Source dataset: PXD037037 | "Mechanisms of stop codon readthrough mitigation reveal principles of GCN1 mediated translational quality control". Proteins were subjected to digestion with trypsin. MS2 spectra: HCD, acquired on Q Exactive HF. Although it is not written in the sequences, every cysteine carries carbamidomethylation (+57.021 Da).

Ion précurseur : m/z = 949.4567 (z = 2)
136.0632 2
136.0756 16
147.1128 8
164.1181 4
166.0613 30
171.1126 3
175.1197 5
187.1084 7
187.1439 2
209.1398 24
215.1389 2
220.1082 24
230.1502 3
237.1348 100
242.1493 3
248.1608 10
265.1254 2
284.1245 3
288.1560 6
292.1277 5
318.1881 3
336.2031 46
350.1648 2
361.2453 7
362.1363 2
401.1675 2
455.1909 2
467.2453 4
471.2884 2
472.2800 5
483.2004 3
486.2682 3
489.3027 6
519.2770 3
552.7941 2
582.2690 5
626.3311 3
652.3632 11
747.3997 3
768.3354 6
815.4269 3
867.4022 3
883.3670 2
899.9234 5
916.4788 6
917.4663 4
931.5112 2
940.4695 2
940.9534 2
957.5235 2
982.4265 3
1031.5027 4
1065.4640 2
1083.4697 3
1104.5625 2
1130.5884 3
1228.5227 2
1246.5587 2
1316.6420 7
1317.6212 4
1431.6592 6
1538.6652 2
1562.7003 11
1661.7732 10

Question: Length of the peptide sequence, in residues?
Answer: A total of 16 residues.

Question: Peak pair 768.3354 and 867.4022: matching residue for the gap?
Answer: Between the peaks lies a gap of 99.0668, matching valine (V), for which the residue mass is 99.0684.

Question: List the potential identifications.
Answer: VHVMDGEVDTYYQLTK (confidence 99%)

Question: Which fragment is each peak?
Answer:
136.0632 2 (unknown)
136.0756 16 (imm(Y))
147.1128 8 (y1)
164.1181 4 (unknown)
166.0613 30 (unknown)
171.1126 3 (unknown)
175.1197 5 (unknown)
187.1084 7 (unknown)
187.1439 2 (internal LT-CO)
209.1398 24 (a2)
215.1389 2 (internal LT)
220.1082 24 (unknown)
230.1502 3 (y2-H2O)
237.1348 100 (b2)
242.1493 3 (internal QL)
248.1608 10 (y2)
265.1254 2 (unknown)
284.1245 3 (unknown)
288.1560 6 (unknown)
292.1277 5 (internal YQ)
318.1881 3 (b3-H2O)
336.2031 46 (b3)
350.1648 2 (unknown)
361.2453 7 (y3)
362.1363 2 (unknown)
401.1675 2 (internal DGEV)
455.1909 2 (internal YYQ)
467.2453 4 (b4)
471.2884 2 (y4-H2O)
472.2800 5 (y4-NH3)
483.2004 3 (internal HVMD)
486.2682 3 (unknown)
489.3027 6 (y4)
519.2770 3 (unknown)
552.7941 2 (unknown)
582.2690 5 (b5)
626.3311 3 (unknown)
652.3632 11 (y5)
747.3997 3 (unknown)
768.3354 6 (b7)
815.4269 3 (y6)
867.4022 3 (b8)
883.3670 2 (unknown)
899.9234 5 (y15++)
916.4788 6 (y7)
917.4663 4 (unknown)
931.5112 2 (unknown)
940.4695 2 (unknown)
940.9534 2 (parent-NH3++)
957.5235 2 (unknown)
982.4265 3 (b9)
1031.5027 4 (y8)
1065.4640 2 (b10-H2O)
1083.4697 3 (b10)
1104.5625 2 (unknown)
1130.5884 3 (y9)
1228.5227 2 (b11-H2O)
1246.5587 2 (b11)
1316.6420 7 (y11)
1317.6212 4 (unknown)
1431.6592 6 (y12)
1538.6652 2 (unknown)
1562.7003 11 (y13)
1661.7732 10 (y14)

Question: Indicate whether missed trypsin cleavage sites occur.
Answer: No.

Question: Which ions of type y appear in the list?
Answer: y1, y2, y3, y4, y5, y6, y7, y8, y9, y11, y12, y13, y14 and y15.

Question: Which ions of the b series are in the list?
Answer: b2, b3, b4, b5, b7, b8, b9, b10 and b11.